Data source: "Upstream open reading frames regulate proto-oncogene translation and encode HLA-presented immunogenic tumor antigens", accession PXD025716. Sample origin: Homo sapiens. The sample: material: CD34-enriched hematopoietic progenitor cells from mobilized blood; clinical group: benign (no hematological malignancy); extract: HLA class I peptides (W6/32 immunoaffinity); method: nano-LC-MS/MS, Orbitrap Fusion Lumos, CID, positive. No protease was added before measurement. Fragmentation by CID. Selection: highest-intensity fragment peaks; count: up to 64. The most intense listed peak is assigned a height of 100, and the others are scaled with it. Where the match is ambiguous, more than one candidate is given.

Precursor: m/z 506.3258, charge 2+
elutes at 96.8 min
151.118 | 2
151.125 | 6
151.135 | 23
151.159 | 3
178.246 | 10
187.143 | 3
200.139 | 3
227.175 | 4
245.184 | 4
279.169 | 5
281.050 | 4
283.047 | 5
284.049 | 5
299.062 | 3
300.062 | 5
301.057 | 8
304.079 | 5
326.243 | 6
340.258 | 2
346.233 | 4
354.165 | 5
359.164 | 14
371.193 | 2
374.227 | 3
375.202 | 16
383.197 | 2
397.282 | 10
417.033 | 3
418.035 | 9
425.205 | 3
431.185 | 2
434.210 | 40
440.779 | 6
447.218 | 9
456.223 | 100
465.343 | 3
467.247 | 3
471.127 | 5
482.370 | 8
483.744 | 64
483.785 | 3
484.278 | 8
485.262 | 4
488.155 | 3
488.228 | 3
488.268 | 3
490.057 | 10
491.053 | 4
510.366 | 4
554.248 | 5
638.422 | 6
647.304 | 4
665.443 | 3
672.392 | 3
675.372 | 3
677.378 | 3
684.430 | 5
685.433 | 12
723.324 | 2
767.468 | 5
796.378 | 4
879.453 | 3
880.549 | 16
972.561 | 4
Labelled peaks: 245.184 [y2 +LL]; 374.227 [y3 +E]; 672.392 [y6 +GIQ]; 227.175 [b2 +IL]; 340.258 [b3 +L]; 397.282 [b4 +G]; 510.366 [b5 +I]; 638.422 [b6 +Q]; 767.468 [b7 +E]; 880.549 [b8 +L]; 484.278 [y4-H2O]; 485.262 [y4-NH3]; 482.370 [a5]
Candidate: ILLGIQELL (0.90)
Elemental formula: C48H86N10O13
Mass error: -0.5 ppm
Intensity explained: 14%
Bond coverage: 7 of 8
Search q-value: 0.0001
Protein: SUMO-conjugating enzyme UBC9 (UBE2I, P63279)
Position in protein: 112-120
Neutral mass: 1010.637 Da
Order taken from the database: none